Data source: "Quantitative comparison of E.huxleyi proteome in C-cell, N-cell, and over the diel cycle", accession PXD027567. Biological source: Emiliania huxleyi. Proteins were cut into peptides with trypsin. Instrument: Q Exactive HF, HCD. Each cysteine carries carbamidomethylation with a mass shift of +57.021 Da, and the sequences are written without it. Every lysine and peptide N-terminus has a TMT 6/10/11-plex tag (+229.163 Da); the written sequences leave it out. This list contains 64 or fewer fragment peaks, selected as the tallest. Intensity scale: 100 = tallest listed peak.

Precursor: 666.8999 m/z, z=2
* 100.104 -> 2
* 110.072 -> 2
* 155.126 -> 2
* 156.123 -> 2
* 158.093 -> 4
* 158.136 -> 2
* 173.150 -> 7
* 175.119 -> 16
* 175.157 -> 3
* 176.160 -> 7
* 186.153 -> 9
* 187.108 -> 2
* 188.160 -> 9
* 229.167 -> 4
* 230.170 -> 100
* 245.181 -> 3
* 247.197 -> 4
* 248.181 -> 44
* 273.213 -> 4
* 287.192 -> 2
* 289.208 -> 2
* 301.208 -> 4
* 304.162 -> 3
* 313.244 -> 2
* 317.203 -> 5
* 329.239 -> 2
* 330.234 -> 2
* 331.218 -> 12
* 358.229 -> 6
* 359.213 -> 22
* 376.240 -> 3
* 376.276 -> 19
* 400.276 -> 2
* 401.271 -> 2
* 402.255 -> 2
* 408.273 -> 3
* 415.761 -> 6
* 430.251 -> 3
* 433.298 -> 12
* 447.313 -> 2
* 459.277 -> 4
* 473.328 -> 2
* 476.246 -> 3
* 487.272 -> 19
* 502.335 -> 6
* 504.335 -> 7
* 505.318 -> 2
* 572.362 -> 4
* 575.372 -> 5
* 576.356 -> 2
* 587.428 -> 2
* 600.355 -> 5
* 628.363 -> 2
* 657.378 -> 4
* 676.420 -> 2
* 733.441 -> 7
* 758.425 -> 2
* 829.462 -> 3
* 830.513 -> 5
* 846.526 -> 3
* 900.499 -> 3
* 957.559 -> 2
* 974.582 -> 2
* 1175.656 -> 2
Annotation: 376.276 y1; 433.298 y2; 504.335 y3; 575.372 y4; 676.420 y5; 733.441 y6; 846.526 y7; 974.582 y8; 359.213 b1; 487.272 b2; 600.355 b3; 657.378 b4; 758.425 b5; 829.462 b6; 900.499 b7; 957.559 y8-NH3; 331.218 a1; 459.277 a2; 572.362 a3; 230.170 cleaved tag
Best hit: EQLGTAAGK, 0.99
Elemental formula: C52[13C]8H103N13[15N]2O18
Calculated mass: 1331.7815 Da
Precursor error: +2.8 ppm
Neutral mass: 1331.785 Da
Residues whose order the peaks leave open: none